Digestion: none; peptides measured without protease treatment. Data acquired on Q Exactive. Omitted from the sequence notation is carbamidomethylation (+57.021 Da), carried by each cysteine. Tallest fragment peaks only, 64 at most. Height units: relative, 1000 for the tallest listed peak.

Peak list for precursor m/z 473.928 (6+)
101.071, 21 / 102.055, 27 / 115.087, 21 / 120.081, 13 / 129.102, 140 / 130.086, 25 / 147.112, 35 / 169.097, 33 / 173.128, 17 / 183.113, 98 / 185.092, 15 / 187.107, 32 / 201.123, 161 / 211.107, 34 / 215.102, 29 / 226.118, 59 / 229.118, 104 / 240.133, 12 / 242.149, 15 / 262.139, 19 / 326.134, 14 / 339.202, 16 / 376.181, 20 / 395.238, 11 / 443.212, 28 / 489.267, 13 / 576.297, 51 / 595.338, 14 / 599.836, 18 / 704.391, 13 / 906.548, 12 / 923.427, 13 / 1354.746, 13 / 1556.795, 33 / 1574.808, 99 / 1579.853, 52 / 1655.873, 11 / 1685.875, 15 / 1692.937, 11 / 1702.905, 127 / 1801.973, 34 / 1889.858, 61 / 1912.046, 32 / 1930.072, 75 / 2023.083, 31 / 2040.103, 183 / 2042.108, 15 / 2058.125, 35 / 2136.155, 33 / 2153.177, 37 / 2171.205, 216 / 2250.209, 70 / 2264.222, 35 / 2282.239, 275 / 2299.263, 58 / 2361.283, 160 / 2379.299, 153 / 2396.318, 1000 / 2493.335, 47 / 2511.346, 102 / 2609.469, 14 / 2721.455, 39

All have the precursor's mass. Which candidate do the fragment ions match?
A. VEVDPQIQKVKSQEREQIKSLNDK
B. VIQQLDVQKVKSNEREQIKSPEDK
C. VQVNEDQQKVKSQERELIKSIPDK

A, peptide VEVDPQIQKVKSQEREQIKSLNDK. b and y ions matched: 17 for A, 4 for B and 2 for C.

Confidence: 0.99
Peak identities:
101.07: imm. Q
102.06: imm. E
129.10: y1-H2O
130.09: y1-NH3
147.11: y1
187.11: int VD-CO
201.12: a2
211.11: b2-H2O
215.10: int VD
226.12: int PQ
229.12: b2
242.15: int QI
262.14: y2
339.20: int PQI
376.18: y3
443.21: b4
489.27: y4
576.30: y5
704.39: y6
1556.80: y13-H2O
1574.81: y13
1685.88: y14-NH3
1702.91: y14
1801.97: y15
1912.05: y16-H2O
1930.07: y16
2040.10: y17-H2O
2058.13: y17
2171.21: y18
2282.24: y19-NH3
2299.26: y19
2379.30: y20-NH3
2396.32: y20
2493.34: y21-H2O
2511.35: y21
2721.46: y23-H2O